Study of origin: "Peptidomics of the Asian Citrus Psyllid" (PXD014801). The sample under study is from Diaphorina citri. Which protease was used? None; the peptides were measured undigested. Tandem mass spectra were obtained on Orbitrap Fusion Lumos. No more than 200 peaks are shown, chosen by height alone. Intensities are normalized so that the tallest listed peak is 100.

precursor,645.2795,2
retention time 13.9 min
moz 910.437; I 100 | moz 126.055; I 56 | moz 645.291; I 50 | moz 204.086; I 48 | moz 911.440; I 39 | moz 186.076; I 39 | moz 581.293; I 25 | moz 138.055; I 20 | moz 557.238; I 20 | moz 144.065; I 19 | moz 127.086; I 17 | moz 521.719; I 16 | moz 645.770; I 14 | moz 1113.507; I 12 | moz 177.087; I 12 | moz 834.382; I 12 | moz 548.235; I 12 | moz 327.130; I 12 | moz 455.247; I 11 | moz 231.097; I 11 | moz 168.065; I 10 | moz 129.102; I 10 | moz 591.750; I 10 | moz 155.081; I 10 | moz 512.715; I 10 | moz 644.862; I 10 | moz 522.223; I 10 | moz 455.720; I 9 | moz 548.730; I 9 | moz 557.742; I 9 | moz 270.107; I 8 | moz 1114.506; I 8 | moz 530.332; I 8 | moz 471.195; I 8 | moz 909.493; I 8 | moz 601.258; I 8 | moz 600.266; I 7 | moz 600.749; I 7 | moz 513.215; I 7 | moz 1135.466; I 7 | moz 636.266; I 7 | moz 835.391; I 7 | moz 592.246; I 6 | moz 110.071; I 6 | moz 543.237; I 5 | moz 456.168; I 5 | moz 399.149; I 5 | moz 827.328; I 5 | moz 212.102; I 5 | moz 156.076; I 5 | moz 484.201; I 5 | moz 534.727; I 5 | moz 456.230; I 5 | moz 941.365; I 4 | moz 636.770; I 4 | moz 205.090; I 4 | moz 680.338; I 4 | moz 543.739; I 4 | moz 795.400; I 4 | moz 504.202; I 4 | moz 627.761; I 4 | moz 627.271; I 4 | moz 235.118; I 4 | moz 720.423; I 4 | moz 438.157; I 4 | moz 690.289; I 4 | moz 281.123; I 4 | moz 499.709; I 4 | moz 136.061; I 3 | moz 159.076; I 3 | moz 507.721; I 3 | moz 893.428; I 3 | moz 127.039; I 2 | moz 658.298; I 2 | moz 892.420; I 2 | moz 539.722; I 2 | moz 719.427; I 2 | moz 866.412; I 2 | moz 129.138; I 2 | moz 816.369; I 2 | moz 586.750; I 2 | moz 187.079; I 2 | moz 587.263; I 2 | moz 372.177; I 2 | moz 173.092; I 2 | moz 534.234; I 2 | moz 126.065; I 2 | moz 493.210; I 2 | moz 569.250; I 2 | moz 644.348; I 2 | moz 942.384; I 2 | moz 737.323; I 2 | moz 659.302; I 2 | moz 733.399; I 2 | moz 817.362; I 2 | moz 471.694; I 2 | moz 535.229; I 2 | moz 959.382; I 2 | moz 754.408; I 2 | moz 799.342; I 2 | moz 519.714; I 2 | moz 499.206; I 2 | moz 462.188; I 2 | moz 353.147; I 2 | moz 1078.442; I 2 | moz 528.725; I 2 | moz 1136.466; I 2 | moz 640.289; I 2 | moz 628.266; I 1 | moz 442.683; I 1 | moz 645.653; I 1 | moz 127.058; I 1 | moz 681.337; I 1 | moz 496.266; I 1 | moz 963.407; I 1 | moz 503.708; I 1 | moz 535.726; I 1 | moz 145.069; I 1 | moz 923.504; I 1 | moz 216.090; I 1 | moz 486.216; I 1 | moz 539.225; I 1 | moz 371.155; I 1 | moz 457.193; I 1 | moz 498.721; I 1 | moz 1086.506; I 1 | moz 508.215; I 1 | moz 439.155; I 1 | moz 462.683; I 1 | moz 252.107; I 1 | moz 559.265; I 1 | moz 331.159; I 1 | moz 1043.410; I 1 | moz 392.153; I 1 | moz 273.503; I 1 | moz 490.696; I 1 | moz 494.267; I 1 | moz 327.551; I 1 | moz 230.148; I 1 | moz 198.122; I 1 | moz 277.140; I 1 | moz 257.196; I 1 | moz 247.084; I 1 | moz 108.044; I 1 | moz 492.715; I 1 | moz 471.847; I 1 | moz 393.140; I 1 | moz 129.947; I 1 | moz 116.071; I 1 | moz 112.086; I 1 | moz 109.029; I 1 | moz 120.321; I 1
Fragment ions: y2 = 177.087 | y6 = 600.266 | y7 = 737.323 | y8 = 834.382 | y9 = 963.407 | y10 = 1078.442 | y10(2+) = 539.722 | y11 = 1135.466 | b2 = 155.081 | b3 = 212.102 | b4 = 327.130 | b5 = 456.168 | b7 = 690.289 | b8 = 827.328 | b9 = 941.365 | b9(2+) = 471.195 | b10(2+) = 521.719 | b11(2+) = 557.238 | b12(2+) = 600.749 | y2-H2O = 159.076 | y4-H2O = 331.159 | y8-H2O = 816.369 | b5-H2O = 438.157 | b9-H2O(2+) = 462.188 | b9-NH3(2+) = 462.683 | b10-H2O(2+) = 512.715 | b11-H2O(2+) = 548.235 | b11-NH3(2+) = 548.730 | b12-H2O(2+) = 591.750 | a2 = 127.086 | a8 = 799.342 | precursor-H2O(2+) = 636.266 | internal PGD = 270.107 | internal PHH = 372.177 | internal PGDE = 399.149 | internal PHHN = 486.216 | internal PHHNT = 587.263 | internal PHHNTA = 658.298 | imm(H) = 110.071 | b9(2+)+i = 471.694 | b10-H2O(2+)+i = 513.215 | b10(2+)+i = 522.223 | b11(2+)+i = 557.742 | b12-H2O(2+)+i = 592.246 | precursor-H2O(2+)+i = 636.770 | internal PHHNTA+i = 659.302 | y8+i = 835.391 | y11+i = 1136.466
Match: GPGDEPHHNTASA (confident)
Calculated mass: 1288.5432 Da; Mass error: +0.9 ppm; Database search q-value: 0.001; Protein: Uncharacterized protein LOC103515795 isoform X1 (LOC103515795, A0A1S3DC48); Position in protein: 358-370; Species: Diaphorina citri; Neutral mass: 1288.544 Da